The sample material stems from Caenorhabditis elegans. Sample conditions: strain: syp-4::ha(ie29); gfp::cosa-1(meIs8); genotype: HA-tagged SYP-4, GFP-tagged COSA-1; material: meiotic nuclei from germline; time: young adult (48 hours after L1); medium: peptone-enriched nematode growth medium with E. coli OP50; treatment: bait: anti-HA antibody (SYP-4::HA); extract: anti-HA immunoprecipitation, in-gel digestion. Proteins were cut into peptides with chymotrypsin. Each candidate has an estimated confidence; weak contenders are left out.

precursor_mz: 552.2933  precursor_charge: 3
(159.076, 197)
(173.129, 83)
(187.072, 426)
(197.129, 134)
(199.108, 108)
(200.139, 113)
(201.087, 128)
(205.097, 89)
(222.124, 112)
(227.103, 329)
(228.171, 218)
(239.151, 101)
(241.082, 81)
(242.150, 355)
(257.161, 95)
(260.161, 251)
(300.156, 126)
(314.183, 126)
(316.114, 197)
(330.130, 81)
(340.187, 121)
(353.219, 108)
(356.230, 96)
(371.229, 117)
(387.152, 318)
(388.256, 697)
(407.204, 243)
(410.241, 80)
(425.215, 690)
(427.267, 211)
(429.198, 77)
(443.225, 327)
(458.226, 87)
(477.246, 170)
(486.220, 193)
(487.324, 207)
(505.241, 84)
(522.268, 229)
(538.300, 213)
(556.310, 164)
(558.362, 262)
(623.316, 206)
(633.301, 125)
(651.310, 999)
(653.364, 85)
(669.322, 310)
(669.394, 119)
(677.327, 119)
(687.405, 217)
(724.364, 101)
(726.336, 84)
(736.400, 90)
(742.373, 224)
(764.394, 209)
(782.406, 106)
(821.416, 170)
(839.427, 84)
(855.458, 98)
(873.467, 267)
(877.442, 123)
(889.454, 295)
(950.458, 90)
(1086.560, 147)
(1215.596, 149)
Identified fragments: y2 at 260.161, y3 at 388.256, y4 at 487.324, y5 at 558.362, y6 at 687.405, y8 at 873.467, b2 at 187.072, b4 at 443.225, b6 at 669.322, b7 at 782.406, b8 at 839.427, y2-H2O at 242.150, y3-NH3 at 371.229, y6-H2O at 669.394, y8-H2O at 855.458, b4-H2O at 425.215, b5-H2O at 522.268, b6-H2O at 651.310, b7-H2O at 764.394, b8-H2O at 821.416, b9-H2O at 950.458, a2 at 159.076, internal PE-CO at 199.108, internal EA at 201.087, internal PE at 227.103, internal VK at 228.171, internal KQ at 257.161, internal EIG at 300.156, internal GKQ at 314.183, internal GEE at 316.114, internal EEA at 330.130, internal PEI at 340.187, internal VKQ at 356.230, internal GEEA at 387.152, internal AVKQ at 427.267, internal EIGE at 429.198
Candidate: EGKQPEIGEEAVKQL
Probability correct: 0.99
Other candidates: -
Share of listed intensity explained: 69%; Cleavages seen: 10 of 14; Observed mass: 1653.858 Da